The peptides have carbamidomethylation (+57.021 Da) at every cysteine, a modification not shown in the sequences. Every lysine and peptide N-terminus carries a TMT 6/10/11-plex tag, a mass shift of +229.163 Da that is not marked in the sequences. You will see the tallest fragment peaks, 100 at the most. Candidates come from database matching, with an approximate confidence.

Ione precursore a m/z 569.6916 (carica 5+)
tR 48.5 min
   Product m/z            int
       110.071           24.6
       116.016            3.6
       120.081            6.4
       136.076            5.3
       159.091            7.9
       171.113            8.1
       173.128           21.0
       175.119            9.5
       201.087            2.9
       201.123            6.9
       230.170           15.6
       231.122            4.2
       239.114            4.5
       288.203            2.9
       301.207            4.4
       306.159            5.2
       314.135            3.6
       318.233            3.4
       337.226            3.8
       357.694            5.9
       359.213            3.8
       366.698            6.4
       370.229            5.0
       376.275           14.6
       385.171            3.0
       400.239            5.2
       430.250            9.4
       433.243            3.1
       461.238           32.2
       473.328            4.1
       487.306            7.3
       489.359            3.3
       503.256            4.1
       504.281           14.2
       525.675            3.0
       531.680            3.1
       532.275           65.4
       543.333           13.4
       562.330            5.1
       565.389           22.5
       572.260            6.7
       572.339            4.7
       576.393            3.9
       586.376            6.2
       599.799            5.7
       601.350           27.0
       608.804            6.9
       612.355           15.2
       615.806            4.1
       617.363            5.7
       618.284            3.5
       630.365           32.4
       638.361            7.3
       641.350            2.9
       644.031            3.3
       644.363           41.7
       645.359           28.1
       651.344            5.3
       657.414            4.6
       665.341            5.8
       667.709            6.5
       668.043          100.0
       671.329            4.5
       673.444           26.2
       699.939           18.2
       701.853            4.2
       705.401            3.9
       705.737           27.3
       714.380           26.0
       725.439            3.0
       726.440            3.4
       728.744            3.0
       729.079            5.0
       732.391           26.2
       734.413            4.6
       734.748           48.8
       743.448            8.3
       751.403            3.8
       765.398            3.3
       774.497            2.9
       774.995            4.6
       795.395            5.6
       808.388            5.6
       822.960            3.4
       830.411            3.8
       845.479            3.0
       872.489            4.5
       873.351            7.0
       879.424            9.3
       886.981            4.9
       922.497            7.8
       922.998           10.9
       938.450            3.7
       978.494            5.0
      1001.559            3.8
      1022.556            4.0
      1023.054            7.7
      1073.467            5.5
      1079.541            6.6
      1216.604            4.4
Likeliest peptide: EALSIEPTDAWSVHTVAHVHEMR (0.99)
Elemental formula: C122[13C]4H195N34[15N]O38S
Calculated monoisotopic mass: 2843.4228 Da
Bonds covered: 18 of 22
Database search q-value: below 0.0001
From protein: Tetratricopeptide repeat protein 38 (Ttc38, A3KMP2)
Residues the ladder does not order: T8-D9, A10-W11, S12-V13, H20-E21
Peak assignments:
* 110.071 = immonium H
* 159.091 = immonium W
* 175.119 = y1+
* 230.170 = intact tag
* 306.159 = y2+
* 359.213 = b1+
* 430.250 = b2+
* 543.333 = b3+
* 572.260 = y4+
* 599.799 = y10-H2O++
* 608.804 = y10++
* 612.355 = b4-H2O+
* 630.365 = b4+
* 671.329 = y5+
* 701.853 = y12++
* 725.439 = b5-H2O+
* 743.448 = b5+
* 808.388 = y6+
* 830.411 = y14++
* 872.489 = b6+
* 879.424 = y7+
* 938.450 = y16++
* 978.494 = y8+
* 1079.541 = y9+
* 1216.604 = y10+

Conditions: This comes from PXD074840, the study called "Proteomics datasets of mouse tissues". The analysed material came from Mus musculus. Sample conditions: strain: C57BL/6N; sex: male and female mixed in TMT set. Proteolysis: trypsin. Note that the data were acquired on Orbitrap Exploris 240 with HCD fragmentation.